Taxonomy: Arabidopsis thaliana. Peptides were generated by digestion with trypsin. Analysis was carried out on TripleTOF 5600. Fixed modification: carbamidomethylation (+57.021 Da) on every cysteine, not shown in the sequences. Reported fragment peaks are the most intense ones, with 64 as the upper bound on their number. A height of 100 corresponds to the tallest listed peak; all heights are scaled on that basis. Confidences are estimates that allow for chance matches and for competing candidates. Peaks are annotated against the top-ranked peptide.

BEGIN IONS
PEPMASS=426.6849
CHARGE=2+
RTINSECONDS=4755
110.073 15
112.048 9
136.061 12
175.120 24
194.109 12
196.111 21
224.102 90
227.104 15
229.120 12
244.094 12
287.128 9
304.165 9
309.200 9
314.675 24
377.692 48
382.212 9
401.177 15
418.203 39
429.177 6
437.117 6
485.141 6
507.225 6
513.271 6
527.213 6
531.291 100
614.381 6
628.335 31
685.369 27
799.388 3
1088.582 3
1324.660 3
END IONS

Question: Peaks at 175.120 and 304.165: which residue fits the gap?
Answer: The two peaks differ by 129.045; this matches glutamate (E), residue mass 129.043.

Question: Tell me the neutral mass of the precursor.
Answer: (m/z − 1.00728) × 2 = 851.355 Da.

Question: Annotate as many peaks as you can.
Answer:
ion	m/z
y1	175.120
y2	304.165
y3	418.203
y4	531.291
y5	628.335
y5++	314.675
y6	685.369
y3-NH3	401.177
y4-H2O	513.271
b3-H3PO4	224.102
parent-H3PO4++	377.692
internal NE	244.094
internal GPLN	382.212

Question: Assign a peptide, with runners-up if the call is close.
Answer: S(+79.97)GPLNER
Confidence: very strong
Not ruled out: nothing close

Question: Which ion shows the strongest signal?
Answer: The ion at m/z 531.291 is y4, corresponding to the last 4 residues (LNER), charge 1+.

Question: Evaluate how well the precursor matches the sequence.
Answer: The calculated m/z equals 426.6842; accordingly, the error equals +1.6 ppm.